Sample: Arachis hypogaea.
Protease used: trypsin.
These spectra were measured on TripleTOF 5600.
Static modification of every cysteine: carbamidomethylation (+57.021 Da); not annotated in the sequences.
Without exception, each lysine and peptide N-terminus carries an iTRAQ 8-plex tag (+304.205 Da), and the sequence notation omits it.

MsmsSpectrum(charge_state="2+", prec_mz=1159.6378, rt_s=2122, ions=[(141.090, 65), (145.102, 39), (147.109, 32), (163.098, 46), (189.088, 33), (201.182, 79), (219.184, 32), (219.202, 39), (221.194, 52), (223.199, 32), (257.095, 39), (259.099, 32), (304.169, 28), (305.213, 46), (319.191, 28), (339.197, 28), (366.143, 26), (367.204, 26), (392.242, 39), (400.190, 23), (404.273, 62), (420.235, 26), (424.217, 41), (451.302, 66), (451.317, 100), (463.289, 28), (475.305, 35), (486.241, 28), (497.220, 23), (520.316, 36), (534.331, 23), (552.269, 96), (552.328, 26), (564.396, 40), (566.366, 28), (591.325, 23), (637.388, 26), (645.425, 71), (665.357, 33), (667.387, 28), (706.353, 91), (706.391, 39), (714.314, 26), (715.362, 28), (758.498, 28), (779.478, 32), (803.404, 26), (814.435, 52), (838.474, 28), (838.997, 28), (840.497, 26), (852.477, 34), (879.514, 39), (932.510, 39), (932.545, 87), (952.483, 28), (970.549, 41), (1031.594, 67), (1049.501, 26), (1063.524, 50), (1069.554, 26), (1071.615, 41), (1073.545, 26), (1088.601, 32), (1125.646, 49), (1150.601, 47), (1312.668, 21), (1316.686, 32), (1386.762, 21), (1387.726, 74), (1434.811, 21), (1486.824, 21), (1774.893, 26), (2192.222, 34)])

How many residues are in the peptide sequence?
Length: 17 residues.

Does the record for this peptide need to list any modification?
No reportable modification.

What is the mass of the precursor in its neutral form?
Take the m/z, subtract 1.00728, multiply what remains by 2, and you get 2317.261 Da.

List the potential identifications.
1. SAGADIIVESTGVFTDK (confidence 99%)

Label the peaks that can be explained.
451.32 → y1+
667.39 → y3+
970.55 → y6+
1071.62 → y7+
1386.76 → y10+
392.24 → b1+
463.29 → b2+
932.55 → b7+
1031.59 → b8+
1387.73 → b12-H2O+
1486.82 → b13-H2O+
305.21 → cleaved tag

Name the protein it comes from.
Glyceraldehyde-3-phosphate dehydrogenase (Ahy_B08g088981, A0A444XWG6), residues 91 to 107 (shared; other genes: 1).